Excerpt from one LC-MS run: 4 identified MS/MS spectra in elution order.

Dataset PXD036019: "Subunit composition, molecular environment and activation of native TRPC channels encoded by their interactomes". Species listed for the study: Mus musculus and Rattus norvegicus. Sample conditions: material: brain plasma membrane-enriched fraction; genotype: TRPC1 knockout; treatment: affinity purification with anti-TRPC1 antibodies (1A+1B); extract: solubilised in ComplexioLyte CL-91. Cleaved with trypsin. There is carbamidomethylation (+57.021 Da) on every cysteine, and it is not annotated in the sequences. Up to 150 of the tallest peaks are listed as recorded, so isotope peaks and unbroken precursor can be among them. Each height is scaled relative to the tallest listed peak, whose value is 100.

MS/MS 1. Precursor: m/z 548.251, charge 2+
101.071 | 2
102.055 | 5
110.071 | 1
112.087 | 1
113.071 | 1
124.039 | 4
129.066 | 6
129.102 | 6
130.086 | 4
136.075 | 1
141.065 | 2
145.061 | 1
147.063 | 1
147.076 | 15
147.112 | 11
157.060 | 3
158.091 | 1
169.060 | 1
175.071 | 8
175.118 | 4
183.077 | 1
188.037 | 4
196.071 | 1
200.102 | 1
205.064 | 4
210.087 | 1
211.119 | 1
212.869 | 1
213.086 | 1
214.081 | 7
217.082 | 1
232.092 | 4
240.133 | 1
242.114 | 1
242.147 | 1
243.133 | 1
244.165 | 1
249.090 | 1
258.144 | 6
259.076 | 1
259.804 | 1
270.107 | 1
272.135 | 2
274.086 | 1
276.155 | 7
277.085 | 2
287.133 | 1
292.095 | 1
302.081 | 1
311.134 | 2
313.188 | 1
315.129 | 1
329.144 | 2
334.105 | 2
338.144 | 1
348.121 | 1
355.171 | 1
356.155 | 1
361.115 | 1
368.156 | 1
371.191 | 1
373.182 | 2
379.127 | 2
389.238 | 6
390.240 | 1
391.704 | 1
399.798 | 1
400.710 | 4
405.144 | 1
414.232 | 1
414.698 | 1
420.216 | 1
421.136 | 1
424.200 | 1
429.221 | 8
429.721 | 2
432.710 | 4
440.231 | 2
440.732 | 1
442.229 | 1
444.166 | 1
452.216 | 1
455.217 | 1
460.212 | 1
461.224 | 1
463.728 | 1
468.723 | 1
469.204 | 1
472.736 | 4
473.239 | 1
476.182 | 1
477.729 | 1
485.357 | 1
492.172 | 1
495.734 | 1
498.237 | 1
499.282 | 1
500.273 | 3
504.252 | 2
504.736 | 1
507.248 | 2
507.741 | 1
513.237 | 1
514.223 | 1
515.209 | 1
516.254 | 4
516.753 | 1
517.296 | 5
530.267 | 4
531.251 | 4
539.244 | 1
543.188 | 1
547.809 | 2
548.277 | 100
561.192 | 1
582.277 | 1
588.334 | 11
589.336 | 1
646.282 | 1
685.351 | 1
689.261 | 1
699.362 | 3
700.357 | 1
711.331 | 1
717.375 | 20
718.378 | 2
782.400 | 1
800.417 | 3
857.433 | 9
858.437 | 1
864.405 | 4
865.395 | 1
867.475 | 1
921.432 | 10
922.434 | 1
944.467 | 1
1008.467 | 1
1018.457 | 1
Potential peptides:
1) SSGM(ox)EAQLEK [99%]
Matched peaks:
m/z 101.071: immonium Q
m/z 102.055: immonium E
m/z 129.102: y(1)-H2O
m/z 130.086: y(1)-NH3
m/z 145.061: internal SG
m/z 147.076: a(2)
m/z 147.112: y(1)
m/z 157.060: b(2)-H2O
m/z 175.071: b(2)
m/z 200.102: internal AQ
m/z 205.064: internal GM(ox)
m/z 214.081: b(3)-H2O
m/z 232.092: b(3)
m/z 242.147: internal QL
m/z 243.133: internal LE
m/z 249.090: internal M(ox)E-CO
m/z 258.144: y(2)-H2O
m/z 259.076: internal M(ox)E-H2O
m/z 274.086: internal SGM(ox)-H2O
m/z 276.155: y(2)
m/z 277.085: internal M(ox)E
m/z 292.095: internal SGM(ox)
m/z 311.134: internal EAQ-H2O
m/z 313.188: internal AQL
m/z 315.129: b(4)-CH4SO
m/z 329.144: internal EAQ
m/z 334.105: internal GM(ox)E
m/z 348.121: internal M(ox)EA
m/z 361.115: b(4)-H2O
m/z 371.191: internal QLE
m/z 379.127: b(4)
m/z 389.238: y(3)
m/z 390.240: y(3) isotope
m/z 400.710: y(7)-CH4SO 2+
m/z 405.144: internal GM(ox)EA
m/z 421.136: internal SGM(ox)E
m/z 424.200: y(7)-NH3 2+
m/z 429.221: y(8)-CH4SO 2+
m/z 429.721: y(8)-CH4SO 2+ isotope
m/z 432.710: y(7) 2+
m/z 442.229: internal EAQL
m/z 444.166: b(5)-CH4SO
m/z 452.216: y(8)-H2O 2+
m/z 461.224: y(8) 2+
m/z 472.736: y(9)-CH4SO 2+
m/z 473.239: y(9)-CH4SO 2+ isotope
m/z 476.182: internal M(ox)EAQ
m/z 495.734: y(9)-H2O 2+
m/z 499.282: y(4)-H2O
m/z 500.273: y(4)-NH3
m/z 504.736: y(9) 2+
m/z 515.209: b(6)-CH4SO
m/z 516.254: p-CH4SO 2+
m/z 516.753: p-CH4SO 2+ isotope
m/z 517.296: y(4)
m/z 539.244: p-H2O 2+
m/z 561.192: b(6)-H2O
m/z 588.334: y(5)
m/z 589.336: y(5) isotope
m/z 699.362: y(6)-H2O
m/z 700.357: y(6)-H2O isotope
m/z 717.375: y(6)
m/z 718.378: y(6) isotope
m/z 800.417: y(7)-CH4SO
m/z 857.433: y(8)-CH4SO
m/z 858.437: y(8)-CH4SO isotope
m/z 864.405: y(7)
m/z 865.395: y(7) isotope
m/z 921.432: y(8)
m/z 922.434: y(8) isotope
m/z 944.467: y(9)-CH4SO
m/z 1008.467: y(9)

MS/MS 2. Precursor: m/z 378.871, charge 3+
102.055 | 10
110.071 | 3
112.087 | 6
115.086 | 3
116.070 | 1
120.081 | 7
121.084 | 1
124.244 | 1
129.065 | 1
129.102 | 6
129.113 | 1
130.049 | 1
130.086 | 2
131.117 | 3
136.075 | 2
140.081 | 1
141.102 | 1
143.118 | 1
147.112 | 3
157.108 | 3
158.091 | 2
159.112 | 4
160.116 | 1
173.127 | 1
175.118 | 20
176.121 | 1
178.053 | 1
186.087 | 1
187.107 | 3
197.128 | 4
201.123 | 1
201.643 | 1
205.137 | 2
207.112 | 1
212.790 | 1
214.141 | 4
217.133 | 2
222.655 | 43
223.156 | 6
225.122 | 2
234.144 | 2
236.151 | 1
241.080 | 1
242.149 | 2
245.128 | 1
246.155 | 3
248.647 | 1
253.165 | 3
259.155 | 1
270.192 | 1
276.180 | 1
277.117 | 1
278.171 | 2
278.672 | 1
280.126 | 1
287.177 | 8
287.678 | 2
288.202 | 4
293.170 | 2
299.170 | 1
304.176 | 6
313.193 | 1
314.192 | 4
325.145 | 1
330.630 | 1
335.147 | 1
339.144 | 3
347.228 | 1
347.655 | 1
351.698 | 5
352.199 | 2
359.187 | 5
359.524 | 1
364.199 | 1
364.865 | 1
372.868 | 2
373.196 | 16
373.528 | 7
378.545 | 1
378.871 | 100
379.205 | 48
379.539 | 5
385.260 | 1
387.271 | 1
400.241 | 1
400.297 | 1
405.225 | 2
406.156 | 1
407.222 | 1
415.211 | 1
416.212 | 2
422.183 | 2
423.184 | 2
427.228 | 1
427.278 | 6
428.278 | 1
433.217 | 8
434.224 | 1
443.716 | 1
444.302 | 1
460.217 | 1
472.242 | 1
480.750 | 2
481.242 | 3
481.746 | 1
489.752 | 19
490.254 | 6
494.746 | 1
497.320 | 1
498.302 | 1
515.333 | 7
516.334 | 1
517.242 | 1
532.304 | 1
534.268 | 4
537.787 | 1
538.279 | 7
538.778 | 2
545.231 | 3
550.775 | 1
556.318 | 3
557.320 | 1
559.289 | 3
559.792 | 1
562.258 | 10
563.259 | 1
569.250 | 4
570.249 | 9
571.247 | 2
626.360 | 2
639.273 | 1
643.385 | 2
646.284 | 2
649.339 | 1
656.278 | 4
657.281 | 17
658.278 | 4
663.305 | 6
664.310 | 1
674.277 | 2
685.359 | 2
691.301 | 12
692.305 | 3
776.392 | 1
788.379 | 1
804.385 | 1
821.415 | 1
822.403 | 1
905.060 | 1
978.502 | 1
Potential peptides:
1) RFEEELRR [99%]
Matched peaks:
m/z 102.055: immonium E
m/z 112.087: immonium R-NH3
m/z 120.081: immonium F
m/z 121.084: immonium F isotope
m/z 129.113: a(1)
m/z 157.108: y(1)-H2O
m/z 158.091: y(1)-NH3
m/z 175.118: y(1)
m/z 176.121: y(1) isotope
m/z 214.141: y(3)-NH3 2+
m/z 222.655: y(3) 2+
m/z 223.156: y(3) 2+ isotope
m/z 270.192: internal LR
m/z 276.180: a(2)
m/z 277.117: internal FE
m/z 278.171: y(4)-H2O 2+
m/z 278.672: y(4)-H2O 2+ isotope
m/z 287.177: y(4) 2+
m/z 287.678: y(4) 2+ isotope
m/z 304.176: b(2)
m/z 314.192: y(2)-NH3
m/z 351.698: y(5) 2+
m/z 352.199: y(5) 2+ isotope
m/z 372.868: p-H2O 3+
m/z 373.196: p-NH3 3+
m/z 373.528: p-NH3 3+ isotope
m/z 378.871: p 3+
m/z 379.205: p 3+ isotope
m/z 379.539: p 3+ 2nd isotope
m/z 405.225: a(3)
m/z 406.156: internal FEE
m/z 415.211: b(3)-H2O
m/z 416.212: y(6) 2+
m/z 427.278: y(3)-NH3
m/z 428.278: y(3)-NH3 isotope
m/z 433.217: b(3)
m/z 434.224: b(3) isotope
m/z 444.302: y(3)
m/z 480.750: b(7) 2+
m/z 481.242: y(7)-NH3 2+
m/z 481.746: y(7)-NH3 2+ isotope
m/z 489.752: y(7) 2+
m/z 490.254: y(7) 2+ isotope
m/z 534.268: a(4)
m/z 545.231: b(4)-NH3
m/z 556.318: y(4)-NH3
m/z 557.320: y(4)-NH3 isotope
m/z 562.258: b(4)
m/z 563.259: b(4) isotope
m/z 663.305: a(5)
m/z 664.310: a(5) isotope
m/z 674.277: b(5)-NH3
m/z 685.359: y(5)-NH3
m/z 691.301: b(5)
m/z 692.305: b(5) isotope
m/z 776.392: a(6)
m/z 804.385: b(6)
m/z 978.502: y(7)

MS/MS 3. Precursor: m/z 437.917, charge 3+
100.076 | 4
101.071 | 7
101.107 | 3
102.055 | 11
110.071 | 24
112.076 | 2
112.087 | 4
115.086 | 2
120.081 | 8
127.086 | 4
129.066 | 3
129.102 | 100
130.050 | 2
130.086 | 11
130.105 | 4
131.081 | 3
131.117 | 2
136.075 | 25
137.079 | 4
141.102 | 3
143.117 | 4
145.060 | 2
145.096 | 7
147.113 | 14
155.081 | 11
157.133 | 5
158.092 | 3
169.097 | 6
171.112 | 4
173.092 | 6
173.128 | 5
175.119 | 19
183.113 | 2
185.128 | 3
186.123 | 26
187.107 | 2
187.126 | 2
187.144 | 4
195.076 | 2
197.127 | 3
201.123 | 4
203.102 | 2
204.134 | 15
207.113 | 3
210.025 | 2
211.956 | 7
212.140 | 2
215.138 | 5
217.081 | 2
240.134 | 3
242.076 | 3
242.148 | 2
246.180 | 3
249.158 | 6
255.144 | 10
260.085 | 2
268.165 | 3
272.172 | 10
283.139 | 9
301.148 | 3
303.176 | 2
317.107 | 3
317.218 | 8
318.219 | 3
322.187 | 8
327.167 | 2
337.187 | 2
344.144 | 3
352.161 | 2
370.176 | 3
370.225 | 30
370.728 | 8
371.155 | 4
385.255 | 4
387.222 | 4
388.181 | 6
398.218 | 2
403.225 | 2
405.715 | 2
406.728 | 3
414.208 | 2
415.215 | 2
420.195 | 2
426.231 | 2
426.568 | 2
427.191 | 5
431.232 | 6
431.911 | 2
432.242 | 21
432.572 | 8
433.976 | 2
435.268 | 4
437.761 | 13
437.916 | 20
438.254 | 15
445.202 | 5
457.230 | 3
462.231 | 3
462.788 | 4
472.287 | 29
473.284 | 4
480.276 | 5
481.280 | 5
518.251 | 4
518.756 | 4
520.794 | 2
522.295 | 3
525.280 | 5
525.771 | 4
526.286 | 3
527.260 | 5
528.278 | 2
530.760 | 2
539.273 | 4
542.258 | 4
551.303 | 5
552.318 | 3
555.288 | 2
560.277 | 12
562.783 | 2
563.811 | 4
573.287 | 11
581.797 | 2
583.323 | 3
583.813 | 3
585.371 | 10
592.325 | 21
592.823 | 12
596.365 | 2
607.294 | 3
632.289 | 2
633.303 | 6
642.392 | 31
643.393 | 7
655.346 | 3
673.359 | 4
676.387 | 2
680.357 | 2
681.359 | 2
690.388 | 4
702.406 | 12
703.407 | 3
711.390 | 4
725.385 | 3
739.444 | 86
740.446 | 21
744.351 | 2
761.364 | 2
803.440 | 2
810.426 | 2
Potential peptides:
1) KGSDGKPGLSLPR [99%]
Matched peaks:
m/z 101.107: a(1)
m/z 112.087: immonium R-NH3
m/z 127.086: internal PG-CO
m/z 143.117: internal GL-CO
m/z 145.060: internal GS
m/z 155.081: internal PG
m/z 158.092: y(1)-NH3
m/z 169.097: b(2)-NH3
m/z 171.112: internal GL
m/z 173.128: internal LS-CO
m/z 175.119: y(1)
m/z 183.113: internal LS-H2O
m/z 186.123: b(2)
m/z 187.126: b(2) isotope
m/z 201.123: internal LS
m/z 242.076: internal GSD-H2O
m/z 255.144: b(3)-H2O
m/z 260.085: internal GSD
m/z 268.165: internal PGL
m/z 272.172: y(2)
m/z 301.148: internal DGK
m/z 317.107: internal GSDG
m/z 327.167: b(7)-NH3 2+
m/z 370.176: b(4)-H2O
m/z 370.225: y(7) 2+
m/z 370.728: y(7) 2+ isotope
m/z 371.155: b(4)-NH3
m/z 385.255: y(3)
m/z 388.181: b(4)
m/z 427.191: b(5)-H2O
m/z 431.911: p-H2O 3+
m/z 432.242: p-NH3 3+
m/z 432.572: p-NH3 3+ isotope
m/z 437.916: p 3+
m/z 438.254: p 3+ isotope
m/z 445.202: b(5)
m/z 462.788: y(9) 2+
m/z 472.287: y(4)
m/z 473.284: y(4) isotope
m/z 520.794: b(11) 2+
m/z 555.288: b(6)-H2O
m/z 563.811: y(11) 2+
m/z 583.323: y(12)-H2O 2+
m/z 583.813: y(12)-NH3 2+
m/z 585.371: y(5)
m/z 592.325: y(12) 2+
m/z 592.823: y(12) 2+ isotope
m/z 642.392: y(6)
m/z 643.393: y(6) isotope
m/z 739.444: y(7)
m/z 740.446: y(7) isotope

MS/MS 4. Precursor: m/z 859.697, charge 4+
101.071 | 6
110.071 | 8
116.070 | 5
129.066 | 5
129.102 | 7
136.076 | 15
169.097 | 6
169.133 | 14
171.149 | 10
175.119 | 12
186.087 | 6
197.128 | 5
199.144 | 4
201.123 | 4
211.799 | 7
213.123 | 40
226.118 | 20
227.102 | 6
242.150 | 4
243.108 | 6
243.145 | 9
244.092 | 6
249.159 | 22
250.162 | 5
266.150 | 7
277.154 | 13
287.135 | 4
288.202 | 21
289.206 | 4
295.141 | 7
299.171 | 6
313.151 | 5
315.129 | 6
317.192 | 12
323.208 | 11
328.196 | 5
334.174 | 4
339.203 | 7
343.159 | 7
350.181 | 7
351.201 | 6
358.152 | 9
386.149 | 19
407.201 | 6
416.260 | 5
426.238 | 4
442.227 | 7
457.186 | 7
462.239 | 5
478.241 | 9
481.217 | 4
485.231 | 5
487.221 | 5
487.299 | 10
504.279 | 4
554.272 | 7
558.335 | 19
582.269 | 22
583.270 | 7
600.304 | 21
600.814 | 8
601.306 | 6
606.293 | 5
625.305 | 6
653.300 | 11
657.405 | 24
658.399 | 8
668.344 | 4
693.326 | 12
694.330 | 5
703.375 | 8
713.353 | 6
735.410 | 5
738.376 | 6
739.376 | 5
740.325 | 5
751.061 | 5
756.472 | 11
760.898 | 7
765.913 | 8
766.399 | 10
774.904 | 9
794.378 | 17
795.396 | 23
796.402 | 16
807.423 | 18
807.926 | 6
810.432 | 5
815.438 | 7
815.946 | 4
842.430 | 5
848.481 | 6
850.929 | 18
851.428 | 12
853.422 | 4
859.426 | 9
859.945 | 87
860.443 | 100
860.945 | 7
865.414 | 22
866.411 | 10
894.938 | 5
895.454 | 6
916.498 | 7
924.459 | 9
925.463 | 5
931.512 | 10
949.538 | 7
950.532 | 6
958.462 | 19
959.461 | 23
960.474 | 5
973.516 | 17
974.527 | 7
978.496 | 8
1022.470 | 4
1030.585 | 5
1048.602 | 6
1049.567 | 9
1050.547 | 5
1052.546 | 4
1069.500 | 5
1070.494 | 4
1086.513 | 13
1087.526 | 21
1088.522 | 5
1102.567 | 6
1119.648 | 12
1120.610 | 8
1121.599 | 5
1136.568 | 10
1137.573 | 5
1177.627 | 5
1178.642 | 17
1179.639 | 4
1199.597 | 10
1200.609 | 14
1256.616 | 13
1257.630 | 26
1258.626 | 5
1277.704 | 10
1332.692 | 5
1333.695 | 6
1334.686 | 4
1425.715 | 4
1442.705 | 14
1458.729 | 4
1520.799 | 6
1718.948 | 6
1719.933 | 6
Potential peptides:
1) SSSPQLPPKPSIDLTVAPAGCPVSALATSQAGHPP [99%]
Matched peaks:
m/z 101.071: immonium Q
m/z 110.071: immonium H
m/z 116.070: y(1)
m/z 213.123: y(2)
m/z 226.118: internal PAG
m/z 244.092: b(3)-H2O
m/z 287.135: internal SQA
m/z 295.141: y(6)-NH3 2+
m/z 313.151: internal SPQ
m/z 323.208: internal PPK
m/z 339.203: internal PQL
m/z 350.181: y(3)
m/z 386.149: internal PAGC
m/z 407.201: y(4)
m/z 426.238: internal SPQL
m/z 478.241: y(5)
m/z 487.221: b(5)
m/z 582.269: internal PAGCPV
m/z 583.270: internal PAGCPV isotope
m/z 600.304: b(6)
m/z 601.306: b(6) isotope
m/z 606.293: y(6)
m/z 693.326: y(7)
m/z 694.330: y(7) isotope
m/z 765.913: b(15)-H2O 2+
m/z 766.399: b(15)-NH3 2+
m/z 774.904: b(15) 2+
m/z 815.438: b(16)-H2O 2+
m/z 815.946: b(16)-H2O 2+ isotope
m/z 865.414: y(9)
m/z 866.411: y(9) isotope
m/z 894.938: y(19) 2+
m/z 895.454: y(19) 2+ isotope
m/z 978.496: y(10)
m/z 1052.546: b(21) 2+
m/z 1136.568: y(12)
m/z 1137.573: y(12) isotope
m/z 1200.609: y(25)-NH3 2+
m/z 1257.630: y(26) 2+
m/z 1332.692: y(14)
m/z 1333.695: y(14) isotope
m/z 1334.686: y(14) 2nd isotope
m/z 1718.948: b(17)
m/z 1719.933: b(17) isotope